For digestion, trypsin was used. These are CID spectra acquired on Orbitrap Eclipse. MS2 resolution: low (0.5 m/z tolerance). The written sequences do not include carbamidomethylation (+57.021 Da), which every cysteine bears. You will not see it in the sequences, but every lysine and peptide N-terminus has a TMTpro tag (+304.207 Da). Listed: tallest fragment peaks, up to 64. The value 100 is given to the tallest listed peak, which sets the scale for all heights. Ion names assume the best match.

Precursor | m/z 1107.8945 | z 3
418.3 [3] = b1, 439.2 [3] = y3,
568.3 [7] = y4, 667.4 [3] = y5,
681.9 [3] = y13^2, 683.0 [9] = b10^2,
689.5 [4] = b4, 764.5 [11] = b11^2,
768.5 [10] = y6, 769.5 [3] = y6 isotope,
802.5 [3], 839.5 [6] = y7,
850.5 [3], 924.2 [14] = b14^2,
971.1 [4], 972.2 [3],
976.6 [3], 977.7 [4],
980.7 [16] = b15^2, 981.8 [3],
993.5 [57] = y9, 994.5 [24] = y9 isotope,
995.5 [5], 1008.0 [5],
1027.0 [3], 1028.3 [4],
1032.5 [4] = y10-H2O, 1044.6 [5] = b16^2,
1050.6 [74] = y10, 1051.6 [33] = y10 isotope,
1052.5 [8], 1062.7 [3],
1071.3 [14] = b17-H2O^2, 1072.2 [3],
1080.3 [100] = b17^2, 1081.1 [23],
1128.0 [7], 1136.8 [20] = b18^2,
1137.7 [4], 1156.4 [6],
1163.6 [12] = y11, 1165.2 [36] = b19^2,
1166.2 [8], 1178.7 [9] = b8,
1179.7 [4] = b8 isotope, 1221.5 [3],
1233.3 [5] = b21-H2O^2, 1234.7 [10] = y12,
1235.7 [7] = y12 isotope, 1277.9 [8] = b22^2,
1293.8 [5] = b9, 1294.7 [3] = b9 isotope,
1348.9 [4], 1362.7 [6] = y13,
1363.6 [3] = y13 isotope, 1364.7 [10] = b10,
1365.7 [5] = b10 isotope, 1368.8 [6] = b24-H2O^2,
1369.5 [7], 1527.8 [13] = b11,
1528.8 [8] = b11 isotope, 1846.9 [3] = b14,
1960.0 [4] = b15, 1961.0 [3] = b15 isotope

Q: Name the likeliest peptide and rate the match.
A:
#1 IGTLSCEIDAYGDFLQALGPGATVEYTR [confident]

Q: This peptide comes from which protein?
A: Fucose-1-phosphate guanylyltransferase (FPGT, O14772), residues 304 to 331.

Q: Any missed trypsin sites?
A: No missed cleavages.